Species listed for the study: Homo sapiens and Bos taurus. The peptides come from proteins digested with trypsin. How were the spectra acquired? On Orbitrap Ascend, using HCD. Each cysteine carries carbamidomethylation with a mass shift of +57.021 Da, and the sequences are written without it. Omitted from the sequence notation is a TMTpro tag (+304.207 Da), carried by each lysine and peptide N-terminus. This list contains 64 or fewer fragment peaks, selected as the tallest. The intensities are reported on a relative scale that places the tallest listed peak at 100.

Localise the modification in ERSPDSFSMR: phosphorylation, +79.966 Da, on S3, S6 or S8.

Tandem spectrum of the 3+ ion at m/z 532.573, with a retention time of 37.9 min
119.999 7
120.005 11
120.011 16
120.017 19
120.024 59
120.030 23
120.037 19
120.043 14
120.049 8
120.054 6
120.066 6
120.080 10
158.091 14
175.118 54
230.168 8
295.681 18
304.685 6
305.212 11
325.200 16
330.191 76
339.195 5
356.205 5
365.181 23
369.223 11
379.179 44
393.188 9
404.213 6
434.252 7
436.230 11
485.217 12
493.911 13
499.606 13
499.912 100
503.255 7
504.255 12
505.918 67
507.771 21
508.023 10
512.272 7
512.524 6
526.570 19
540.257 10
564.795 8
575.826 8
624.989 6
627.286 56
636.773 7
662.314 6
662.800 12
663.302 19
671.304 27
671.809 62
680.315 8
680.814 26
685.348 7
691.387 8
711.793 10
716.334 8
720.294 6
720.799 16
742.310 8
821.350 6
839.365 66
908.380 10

The peptide is ERS(ph)PDSFSMR, with the modification on S3. A fit to b3++ at 379.179, y5 at 627.286 and y7 at 839.365 is obtained with S3 and not with S6. The ion evidence from b3++ at 379.179, y5 at 627.286 and y7 at 839.365 matches a modified S3 and not a modification on S8.

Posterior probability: 0.99
Fragment matches:
- 120.080: imm F
- 158.091: y1-NH3
- 175.118: y1
- 295.681: b2++
- 305.212: cleaved tag
- 330.191: b3-H3PO4++
- 379.179: b3++
- 393.188: y3
- 434.252: b1
- 436.230: b5-H3PO4++
- 485.217: b5++
- 499.912: parent-H3PO4+++
- 526.570: parent-H2O+++
- 540.257: y4
- 627.286: y5
- 636.773: b8-H2O++
- 662.314: b9-H3PO4++
- 742.310: y6
- 821.350: y7-H2O
- 839.365: y7
- 908.380: y8-H3PO4